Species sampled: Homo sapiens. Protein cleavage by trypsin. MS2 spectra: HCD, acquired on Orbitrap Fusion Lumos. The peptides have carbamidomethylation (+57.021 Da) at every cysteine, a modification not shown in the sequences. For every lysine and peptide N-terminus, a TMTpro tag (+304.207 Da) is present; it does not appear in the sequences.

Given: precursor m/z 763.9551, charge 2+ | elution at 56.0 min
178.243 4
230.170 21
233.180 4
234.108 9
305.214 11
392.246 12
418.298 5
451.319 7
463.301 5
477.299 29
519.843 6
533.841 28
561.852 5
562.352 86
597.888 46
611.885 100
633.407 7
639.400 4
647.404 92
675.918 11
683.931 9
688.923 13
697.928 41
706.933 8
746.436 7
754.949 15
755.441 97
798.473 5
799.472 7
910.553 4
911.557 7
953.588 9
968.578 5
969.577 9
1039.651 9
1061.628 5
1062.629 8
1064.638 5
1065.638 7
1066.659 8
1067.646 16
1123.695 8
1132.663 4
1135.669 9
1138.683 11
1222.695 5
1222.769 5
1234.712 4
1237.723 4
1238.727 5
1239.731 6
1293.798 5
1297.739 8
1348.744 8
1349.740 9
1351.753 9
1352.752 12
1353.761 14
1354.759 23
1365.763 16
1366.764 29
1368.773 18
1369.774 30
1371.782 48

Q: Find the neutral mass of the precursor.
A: M = (m/z − 1.00728) × 2 = 1525.896 Da.

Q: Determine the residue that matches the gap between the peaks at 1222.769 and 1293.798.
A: Measured gap 71.029 versus residue mass 71.037: a match to alanine (A).

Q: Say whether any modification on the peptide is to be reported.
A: Nope.

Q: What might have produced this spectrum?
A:
1) SKELGVATN: high, 99%

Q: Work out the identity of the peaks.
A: 234.108 is y2, 305.214 is whole tag, 392.246 is b1, 533.841 is b4++, 562.352 is b5++, 611.885 is b6++, 647.404 is b7++, 688.923 is b8-H2O++, 697.928 is b8++, 754.949 is prec-H2O++, 755.441 is prec-NH3++, 953.588 is b3, 1123.695 is b5, 1135.669 is y8, 1222.769 is b6, 1293.798 is b7

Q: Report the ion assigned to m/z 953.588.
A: Ion b3 is the peak at m/z 953.588: the first 3 residues (SKE), charge 1+.

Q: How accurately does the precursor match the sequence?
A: Taking 763.9553 as the calculated m/z, the error equals -0.3 ppm.